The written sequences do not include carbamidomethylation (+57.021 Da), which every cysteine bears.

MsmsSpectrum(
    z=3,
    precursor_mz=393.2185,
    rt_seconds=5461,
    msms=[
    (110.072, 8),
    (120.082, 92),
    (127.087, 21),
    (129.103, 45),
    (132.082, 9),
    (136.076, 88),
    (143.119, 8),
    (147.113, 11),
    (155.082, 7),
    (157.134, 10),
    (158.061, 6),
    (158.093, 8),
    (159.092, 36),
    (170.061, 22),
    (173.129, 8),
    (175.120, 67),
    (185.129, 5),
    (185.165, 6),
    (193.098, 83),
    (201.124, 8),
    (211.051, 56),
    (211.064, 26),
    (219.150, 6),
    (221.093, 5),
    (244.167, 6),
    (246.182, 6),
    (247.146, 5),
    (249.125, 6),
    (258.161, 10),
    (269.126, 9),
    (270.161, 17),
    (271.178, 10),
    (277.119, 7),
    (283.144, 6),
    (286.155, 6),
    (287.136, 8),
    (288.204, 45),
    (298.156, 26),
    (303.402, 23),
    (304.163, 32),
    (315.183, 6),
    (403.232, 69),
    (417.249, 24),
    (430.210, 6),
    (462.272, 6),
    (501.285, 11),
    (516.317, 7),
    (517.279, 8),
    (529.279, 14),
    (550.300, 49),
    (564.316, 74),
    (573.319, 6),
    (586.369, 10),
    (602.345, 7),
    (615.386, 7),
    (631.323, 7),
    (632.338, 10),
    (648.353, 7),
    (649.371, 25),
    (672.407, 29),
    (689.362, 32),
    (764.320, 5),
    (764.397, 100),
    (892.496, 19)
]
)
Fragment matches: 175.12: y1+, 304.16: y2+, 403.23: y3+, 550.30: y4+, 649.37: y5+, 764.40: y6+, 892.50: y7+, 286.16: b2+, 529.28: b4+, 158.09: y1-NH3+, 287.14: y2-NH3+, 632.34: y5-NH3+, 258.16: a2+, 501.29: a4+, 430.21: internal WKD, 120.08: imm F, 159.09: imm W
Top hit: VWKDVFVER
Certainty: secure, 99%
Modifications: none; Molecular formula: C56H84N14O14; Calculated mass: 1176.6291 Da; Precursor error: +3.8 ppm; Matched intensity: 40%; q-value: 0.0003; Measured neutral mass: 1176.634 Da

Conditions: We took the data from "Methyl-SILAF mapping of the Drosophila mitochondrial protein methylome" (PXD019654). Source organism: Drosophila melanogaster. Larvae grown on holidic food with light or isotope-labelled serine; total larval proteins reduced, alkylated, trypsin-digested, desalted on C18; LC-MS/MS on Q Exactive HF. Proteolytic enzyme: trypsin. Fragmentation used: HCD.